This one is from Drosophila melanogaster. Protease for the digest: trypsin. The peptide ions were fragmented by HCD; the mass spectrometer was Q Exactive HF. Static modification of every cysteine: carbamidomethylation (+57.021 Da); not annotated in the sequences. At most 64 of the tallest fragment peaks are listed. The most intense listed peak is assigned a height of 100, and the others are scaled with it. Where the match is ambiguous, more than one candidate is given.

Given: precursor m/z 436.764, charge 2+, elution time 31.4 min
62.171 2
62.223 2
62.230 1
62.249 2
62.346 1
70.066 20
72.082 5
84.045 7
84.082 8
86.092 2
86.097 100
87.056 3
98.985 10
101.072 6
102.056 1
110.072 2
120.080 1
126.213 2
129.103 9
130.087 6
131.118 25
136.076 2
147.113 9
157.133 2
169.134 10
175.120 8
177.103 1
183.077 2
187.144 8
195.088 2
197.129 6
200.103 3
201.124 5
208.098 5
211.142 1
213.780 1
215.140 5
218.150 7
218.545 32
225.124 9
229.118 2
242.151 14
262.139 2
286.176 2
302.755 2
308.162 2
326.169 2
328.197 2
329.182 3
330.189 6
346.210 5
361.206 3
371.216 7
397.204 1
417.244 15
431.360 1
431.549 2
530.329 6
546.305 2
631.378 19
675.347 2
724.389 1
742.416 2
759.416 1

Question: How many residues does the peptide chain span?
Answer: Peptide length = 8 residues.

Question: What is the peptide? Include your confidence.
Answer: LQTLAQAK
Estimated probability: 99%

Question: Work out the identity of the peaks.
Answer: 147.113: y1, 218.150: y2, 346.210: y3, 417.244: y4, 530.329: y5, 631.378: y6, 242.151: b2, 129.103: y1-H2O, 130.087: y1-NH3, 201.124: y2-NH3, 328.197: y3-H2O, 329.182: y3-NH3, 742.416: y7-NH3, 371.216: y7-H2O²⁺, 225.124: b2-NH3, 326.169: b3-NH3, 187.144: internal TL-CO, 197.129: internal TL-H2O, 200.103: internal AQ, 215.140: internal TL, 286.176: internal TLA, 84.045: imm. Q-NH3, 84.082: imm. K-NH3, 86.097: imm. L/I, 101.072: imm. Q

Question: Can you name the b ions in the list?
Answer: b2.